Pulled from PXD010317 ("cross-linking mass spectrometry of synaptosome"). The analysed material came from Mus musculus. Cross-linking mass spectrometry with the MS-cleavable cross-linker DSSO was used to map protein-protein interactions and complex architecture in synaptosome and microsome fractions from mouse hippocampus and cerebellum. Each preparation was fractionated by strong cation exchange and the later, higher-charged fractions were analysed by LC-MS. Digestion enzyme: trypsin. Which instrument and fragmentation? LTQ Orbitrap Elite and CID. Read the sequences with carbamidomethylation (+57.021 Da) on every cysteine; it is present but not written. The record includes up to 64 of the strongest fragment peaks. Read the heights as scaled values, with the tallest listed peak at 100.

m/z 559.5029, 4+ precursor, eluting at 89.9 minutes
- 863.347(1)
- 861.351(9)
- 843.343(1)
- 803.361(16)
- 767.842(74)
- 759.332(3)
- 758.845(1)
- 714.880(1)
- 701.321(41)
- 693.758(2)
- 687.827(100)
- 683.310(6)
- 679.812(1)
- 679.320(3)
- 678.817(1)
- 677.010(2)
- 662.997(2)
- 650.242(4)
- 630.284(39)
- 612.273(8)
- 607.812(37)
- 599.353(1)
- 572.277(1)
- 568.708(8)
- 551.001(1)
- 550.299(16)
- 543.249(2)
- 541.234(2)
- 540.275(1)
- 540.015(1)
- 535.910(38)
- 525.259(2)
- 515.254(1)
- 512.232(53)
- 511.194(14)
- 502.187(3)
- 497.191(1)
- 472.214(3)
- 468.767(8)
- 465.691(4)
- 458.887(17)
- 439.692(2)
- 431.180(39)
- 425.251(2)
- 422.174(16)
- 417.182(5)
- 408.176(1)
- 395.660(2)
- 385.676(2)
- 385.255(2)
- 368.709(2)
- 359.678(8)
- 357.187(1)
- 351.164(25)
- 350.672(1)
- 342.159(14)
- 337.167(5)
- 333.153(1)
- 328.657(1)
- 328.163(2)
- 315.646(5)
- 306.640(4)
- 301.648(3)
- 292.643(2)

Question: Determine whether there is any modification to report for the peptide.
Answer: Nope.

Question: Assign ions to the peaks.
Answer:
385.255  y3
599.353  y5
368.709  y6(2+)
425.251  y7(2+)
468.767  y8(2+)
550.299  y9(2+)
607.812  y10(2+)
687.827  y11(2+)
458.887  y11(3+)
767.842  y12(2+)
512.232  y12(3+)
803.361  y13(2+)
535.910  y13(3+)
357.187  b3
472.214  b4
630.284  b6
315.646  b6(2+)
701.321  b7
351.164  b7(2+)
861.351  b8
431.180  b8(2+)
511.194  b9(2+)
568.708  b10(2+)
650.242  b11(2+)
693.758  b12(2+)
678.817  y11-H2O(2+)
679.320  y11-NH3(2+)
759.332  y12-NH3(2+)
541.234  b5-H2O
612.273  b6-H2O
306.640  b6-H2O(2+)
683.310  b7-H2O
342.159  b7-H2O(2+)
843.343  b8-H2O
422.174  b8-H2O(2+)
502.187  b9-H2O(2+)

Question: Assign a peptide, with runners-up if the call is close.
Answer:
1. ERADSAACCDYSLHVDIPR [99%]

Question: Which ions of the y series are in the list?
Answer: y3, y5, y6, y7, y8, y9, y10, y11, y12 and y13.

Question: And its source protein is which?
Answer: Dihydropyrimidinase-related protein 4 (Dpysl4, O35098), residues 125 to 143.

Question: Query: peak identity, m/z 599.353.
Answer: That's y5 at m/z 599.353, in other words the last 5 residues (VDIPR), charge 1+.

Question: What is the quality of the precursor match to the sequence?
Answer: Calculated m/z: 559.5034; error: -0.9 ppm.